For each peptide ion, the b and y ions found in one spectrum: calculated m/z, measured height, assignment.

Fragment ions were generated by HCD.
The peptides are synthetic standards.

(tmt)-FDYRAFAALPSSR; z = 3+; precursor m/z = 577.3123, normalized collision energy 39
175.119 = 25% [y1]
223.622 = 4% [y4++]
262.151 = 3% [y2]
349.183 = 3% [y3]
377.239 = 9% [b1]
406.219 = 11% [b4++]
441.737 = 2% [b5++]
446.236 = 28% [y4]
492.266 = 86% [b2]
515.271 = 2% [b6++]
538.304 = 2% [y10++]
550.790 = 7% [b7++]
559.320 = 8% [y5]
586.309 = 20% [b8++]
619.836 = 100% [y11++]
630.357 = 12% [y6]
642.851 = 14% [b9++]
655.329 = 4% [b3]
677.349 = 1% [y12++]
691.377 = 1% [b10++]
701.394 = 10% [y7]
734.893 = 2% [b11++]
778.409 = 3% [b12++]
848.462 = 6% [y8]
919.500 = 9% [y9]

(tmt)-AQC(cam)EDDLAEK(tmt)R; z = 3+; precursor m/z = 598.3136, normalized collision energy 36
175.119 = 13% [y1]
266.692 = 32% [y2++]
301.207 = 8% [b1]
366.732 = 4% [y4++]
423.274 = 100% [y5++]
429.266 = 10% [b2]
480.787 = 47% [y6++]
532.377 = 3% [y2]
538.301 = 8% [y7++]
589.297 = 6% [b3]
602.822 = 2% [y8++]
682.838 = 7% [y9++]
718.339 = 5% [b4]
732.457 = 2% [y4]
746.867 = 8% [y10++]
809.911 = 15% [b10++]
833.366 = 20% [b5]
845.541 = 3% [y5]
948.393 = 49% [b6]
960.568 = 1% [y6]
1061.477 = 4% [b7]
1132.514 = 3% [b8]
1261.557 = 7% [b9]

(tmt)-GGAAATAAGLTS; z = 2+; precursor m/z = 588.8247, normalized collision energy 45
106.050 = 7% [y1]
207.098 = 25% [y2]
287.192 = 7% [b1]
320.182 = 5% [y3]
344.213 = 11% [b2]
415.250 = 46% [b3]
486.287 = 100% [b4]
557.324 = 92% [b5]
658.372 = 82% [b6]
729.409 = 53% [b7]
800.446 = 32% [b8]
857.468 = 32% [b9]

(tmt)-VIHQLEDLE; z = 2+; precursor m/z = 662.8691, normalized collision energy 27
148.060 = 2% [y1]
261.145 = 2% [y2]
329.239 = 2% [b1]
354.224 = 13% [b4++]
410.766 = 9% [b5++]
442.323 = 4% [b2]
475.287 = 21% [b6++]
505.214 = 2% [y4]
532.801 = 100% [b7++]
579.382 = 11% [b3]
589.343 = 27% [b8++]
618.298 = 2% [y5]
707.440 = 8% [b4]
746.357 = 1% [y6]
820.524 = 7% [b5]
883.416 = 1% [y7]
949.567 = 3% [b6]
1064.594 = 4% [b7]

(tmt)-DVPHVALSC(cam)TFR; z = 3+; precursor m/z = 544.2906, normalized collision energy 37
175.119 = 15% [y1]
322.187 = 3% [y2]
339.692 = 79% [b4++]
345.197 = 14% [b1]
389.226 = 14% [b5++]
423.235 = 7% [y3]
424.745 = 13% [b6++]
444.266 = 100% [b2]
481.287 = 2% [b7++]
541.318 = 51% [b3]
545.777 = 1% [y9++]
583.266 = 5% [y4]
670.298 = 25% [y5]
678.377 = 21% [b4]
783.382 = 26% [y6]
854.419 = 72% [y7]
953.487 = 27% [y8]
1090.546 = 4% [y9]

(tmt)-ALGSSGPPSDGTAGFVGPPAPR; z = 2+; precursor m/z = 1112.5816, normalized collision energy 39
175.119 = 5% [y1]
272.172 = 17% [y2]
301.207 = 88% [b1]
343.209 = 2% [y3]
414.291 = 42% [b2]
440.262 = 5% [y4]
471.313 = 32% [b3]
537.314 = 24% [y5]
558.345 = 36% [b4]
594.336 = 27% [y6]
645.377 = 34% [b5]
693.404 = 10% [y7]
702.398 = 44% [b6]
713.360 = 2% [y15++]
761.886 = 11% [y16++]
799.451 = 5% [b7]
840.473 = 3% [y8]
897.494 = 12% [y9]
968.531 = 11% [y10]
983.536 = 3% [b9]
1069.579 = 3% [y11]
1098.563 = 21% [b10]
1126.600 = 100% [y12]
1241.627 = 8% [y13]
1256.632 = 3% [b12]
1327.669 = 2% [b13]
1328.659 = 5% [y14]
1384.691 = 6% [b14]
1425.712 = 16% [y15]
1522.765 = 15% [y16]
1531.759 = 3% [b15]
1579.786 = 12% [y17]
1630.827 = 2% [b16]
1666.818 = 4% [y18]
1753.850 = 2% [y19]
1810.872 = 6% [y20]

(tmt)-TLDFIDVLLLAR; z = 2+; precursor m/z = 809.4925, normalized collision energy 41
175.119 = 58% [y1]
246.156 = 10% [y2]
331.218 = 35% [b1]
359.240 = 11% [y3]
444.302 = 12% [b2]
472.324 = 9% [y4]
559.329 = 78% [b3]
585.408 = 8% [y5]
684.477 = 87% [y6]
706.397 = 42% [b4]
799.504 = 13% [y7]
819.481 = 11% [b5]
912.588 = 8% [y8]
934.508 = 100% [b6]
1033.577 = 38% [b7]
1059.656 = 46% [y9]
1146.661 = 21% [b8]
1174.683 = 14% [y10]
1259.745 = 4% [b9]
1287.767 = 12% [y11]

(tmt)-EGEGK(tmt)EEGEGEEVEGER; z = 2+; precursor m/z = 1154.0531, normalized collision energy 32
175.119 = 66% [y1]
304.162 = 7% [y2]
359.213 = 34% [b1]
361.183 = 100% [y3]
416.234 = 12% [b2]
490.226 = 12% [y4]
545.277 = 38% [b3]
589.294 = 50% [y5]
602.298 = 7% [b4]
702.356 = 7% [b9++]
718.337 = 33% [y6]
795.388 = 11% [b11++]
847.379 = 5% [y7]
853.408 = 4% [y13++]
859.910 = 30% [b12++]
881.918 = 65% [y14++]
904.401 = 77% [y8]
909.444 = 18% [b13++]
946.440 = 7% [y15++]
959.556 = 21% [b5]
973.965 = 28% [b14++]
974.950 = 84% [y16++]
1002.476 = 10% [b15++]
1033.443 = 11% [y9]
1066.997 = 30% [b16++]
1088.599 = 38% [b6]
1090.465 = 80% [y10]
1217.641 = 48% [b7]
1219.507 = 36% [y11]
1274.663 = 8% [b8]
1348.550 = 19% [y12]
1403.705 = 43% [b9]
1460.727 = 8% [b10]
1589.770 = 18% [b11]
1718.812 = 19% [b12]
1762.829 = 19% [y14]
1817.880 = 6% [b13]
1946.923 = 17% [b14]
1948.893 = 14% [y16]

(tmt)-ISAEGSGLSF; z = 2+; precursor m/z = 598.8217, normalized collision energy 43
166.086 = 76% [y1]
253.118 = 45% [y2]
343.254 = 36% [b1]
430.286 = 33% [b2]
501.323 = 50% [b3]
630.366 = 46% [b4]
687.387 = 35% [b5]
774.419 = 47% [b6]
831.441 = 100% [b7]
944.525 = 8% [b8]